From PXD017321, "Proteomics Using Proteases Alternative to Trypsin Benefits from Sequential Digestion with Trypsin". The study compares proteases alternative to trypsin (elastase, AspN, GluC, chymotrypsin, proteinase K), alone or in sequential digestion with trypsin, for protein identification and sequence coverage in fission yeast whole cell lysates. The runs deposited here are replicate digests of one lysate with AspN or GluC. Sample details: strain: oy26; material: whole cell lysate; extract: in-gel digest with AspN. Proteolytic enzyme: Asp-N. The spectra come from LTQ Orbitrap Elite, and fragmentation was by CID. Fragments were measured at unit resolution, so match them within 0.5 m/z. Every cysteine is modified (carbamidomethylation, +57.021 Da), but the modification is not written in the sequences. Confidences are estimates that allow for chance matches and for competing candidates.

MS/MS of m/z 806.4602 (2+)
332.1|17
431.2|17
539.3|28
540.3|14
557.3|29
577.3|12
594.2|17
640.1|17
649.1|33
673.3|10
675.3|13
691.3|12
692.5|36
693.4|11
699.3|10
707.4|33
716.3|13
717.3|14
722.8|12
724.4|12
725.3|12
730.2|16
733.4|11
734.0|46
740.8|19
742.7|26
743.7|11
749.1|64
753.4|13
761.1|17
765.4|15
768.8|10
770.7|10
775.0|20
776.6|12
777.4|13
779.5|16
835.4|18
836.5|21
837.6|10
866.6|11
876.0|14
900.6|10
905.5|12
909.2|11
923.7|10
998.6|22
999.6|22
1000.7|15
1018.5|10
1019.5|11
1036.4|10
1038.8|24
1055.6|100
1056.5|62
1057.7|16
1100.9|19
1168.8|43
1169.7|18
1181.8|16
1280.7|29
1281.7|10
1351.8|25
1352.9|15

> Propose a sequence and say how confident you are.
1) DLSKLGYKLYVANK - 99%

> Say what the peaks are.
1055.6: y9, 749.1: y13 2+, 1056.5: y9 iso1, 1168.8: y10, 692.5: y12 2+, 649.1: y11 2+, 707.4: y6, 557.3: b5, 1280.7: b11, 539.3: b5-H2O, 1351.8: b12, 998.6: y8, 1169.7: y10 iso1, 835.4: y7, 594.2: y5, 431.2: y4, 332.1: y3, 1352.9: b12 iso1, 777.4: b7, 577.3: y5-NH3, 905.5: b8, 1018.5: b9, 1281.7: b11 iso1